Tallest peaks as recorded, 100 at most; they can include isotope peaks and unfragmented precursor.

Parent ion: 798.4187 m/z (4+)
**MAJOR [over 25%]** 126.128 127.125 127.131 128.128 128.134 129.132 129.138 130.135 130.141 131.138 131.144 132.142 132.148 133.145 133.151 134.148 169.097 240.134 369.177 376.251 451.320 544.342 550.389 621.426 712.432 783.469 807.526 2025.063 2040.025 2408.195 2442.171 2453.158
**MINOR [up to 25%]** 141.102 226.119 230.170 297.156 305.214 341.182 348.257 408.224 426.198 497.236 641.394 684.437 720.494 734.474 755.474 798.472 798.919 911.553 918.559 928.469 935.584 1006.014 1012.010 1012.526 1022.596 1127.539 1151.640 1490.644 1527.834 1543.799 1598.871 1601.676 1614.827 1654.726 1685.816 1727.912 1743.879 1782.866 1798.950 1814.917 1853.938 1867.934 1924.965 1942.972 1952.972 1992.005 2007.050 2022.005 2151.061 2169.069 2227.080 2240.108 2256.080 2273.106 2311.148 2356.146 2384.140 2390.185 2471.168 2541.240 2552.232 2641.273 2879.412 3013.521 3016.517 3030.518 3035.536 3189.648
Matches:
  (tmtpro)-APAPAAPAAEPQAEAPVASSEQSVAVK(tmtpro) and a calcium ion in place of two protons (+37.947 Da), position not fixed by the fragments [strong]
What each peak is:
- 451.32: y1
- 550.39: y2
- 621.43: y3
- 720.49: y4
- 807.53: y5
- 935.58: y6
- 1743.88: y14
- 1814.92: y15
- 1942.97: y16
- 2169.07: y18
- 2240.11: y19
- 2311.15: y20
- 2408.20: y21
- 376.25: b1
- 544.34: b3
- 641.39: b4
- 712.43: b5
- 783.47: b6
- 1022.60: b9
- 1151.64: b10
- 1685.82: b15
- 1782.87: b16
- 1952.97: b18
- 2256.08: b21
- 2384.14: b22
- 2471.17: b23
- 2641.27: b25
- 918.56: y6-17
- 1924.97: y16-18
- 1012.01: y17-17^2+
- 2151.06: y18-18
- 2390.19: y21-18
- 2022.01: b19-18
- 2453.16: b23-18
- 2552.23: b24-18
- 348.26: a1
- 684.44: a5
- 755.47: a6
- 2356.15: a22
- 141.10: internal-PA-28
- 169.10: internal-PA
- 226.12: internal-PQ
- 240.13: internal-APA
- 297.16: internal-PQA
- 369.18: internal-PAAE
- 408.22: internal-PAPAA
- 426.20: internal-AEPQ
- 305.21: cleaved tag
- 126.13: tag reporter
- 127.13: tag reporter
- 127.13: tag reporter
- 128.13: tag reporter
- 128.13: tag reporter
- 129.13: tag reporter
- 129.14: tag reporter
- 130.14: tag reporter
- 130.14: tag reporter
- 131.14: tag reporter
- 131.14: tag reporter
- 132.14: tag reporter
- 132.15: tag reporter
- 133.15: tag reporter
- 133.15: tag reporter
- 134.15: tag reporter

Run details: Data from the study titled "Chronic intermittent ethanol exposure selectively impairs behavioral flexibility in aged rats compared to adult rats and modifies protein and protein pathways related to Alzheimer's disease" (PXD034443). Species sampled: Rattus norvegicus. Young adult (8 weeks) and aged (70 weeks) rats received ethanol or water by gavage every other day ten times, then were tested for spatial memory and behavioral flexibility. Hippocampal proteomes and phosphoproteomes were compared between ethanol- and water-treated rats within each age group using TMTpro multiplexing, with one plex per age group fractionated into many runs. Sample details: material: hippocampus; time: young adult (8 weeks old at start); tmt mix: ethanol gavage and water gavage rats; fraction: 17. Protease for the digest: trypsin. The instrument used was Q Exactive HF.